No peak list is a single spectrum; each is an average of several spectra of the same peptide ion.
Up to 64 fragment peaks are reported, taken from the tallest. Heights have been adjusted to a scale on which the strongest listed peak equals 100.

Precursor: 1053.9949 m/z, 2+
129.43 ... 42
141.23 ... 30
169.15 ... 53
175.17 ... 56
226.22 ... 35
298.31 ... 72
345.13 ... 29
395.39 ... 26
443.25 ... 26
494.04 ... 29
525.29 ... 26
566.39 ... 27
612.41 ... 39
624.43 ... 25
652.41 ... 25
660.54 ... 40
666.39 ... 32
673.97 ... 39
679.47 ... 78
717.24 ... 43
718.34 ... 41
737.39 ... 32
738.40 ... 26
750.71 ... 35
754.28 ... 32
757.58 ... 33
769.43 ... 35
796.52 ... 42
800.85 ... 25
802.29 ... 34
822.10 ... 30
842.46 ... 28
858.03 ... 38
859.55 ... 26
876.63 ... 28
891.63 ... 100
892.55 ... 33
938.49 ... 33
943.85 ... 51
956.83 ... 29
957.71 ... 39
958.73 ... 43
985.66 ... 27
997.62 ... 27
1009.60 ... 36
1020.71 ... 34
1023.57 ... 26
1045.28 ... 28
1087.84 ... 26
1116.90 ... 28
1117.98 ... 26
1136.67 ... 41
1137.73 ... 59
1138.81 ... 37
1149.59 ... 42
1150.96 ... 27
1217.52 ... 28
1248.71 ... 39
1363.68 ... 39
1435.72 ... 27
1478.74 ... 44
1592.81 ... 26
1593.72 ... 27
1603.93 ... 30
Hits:
- KTDGINDDVEEPDLYVER	high, 99%
Order not fixed by the main ion series: K1-D3, G4-I5, P12-D13, Y15-E17
Matched peaks:
m/z 175.17: y1
m/z 345.13: b3
m/z 566.39: y4
m/z 612.41: b6-NH3
m/z 679.47: y5
m/z 842.46: b8-NH3
m/z 859.55: b8
m/z 891.63: y7
m/z 892.55: y7 iso1
m/z 1020.71: y8
m/z 1045.28: precursor-H2O(2+)
m/z 1149.59: y9
m/z 1248.71: y10
m/z 1363.68: y11
m/z 1478.74: y12
m/z 1592.81: y13
m/z 1593.72: y13 iso1

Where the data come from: This sample is of Zea mays origin. Fragmentation | HCD. Fragments were measured at unit resolution, so match them within 0.5 m/z.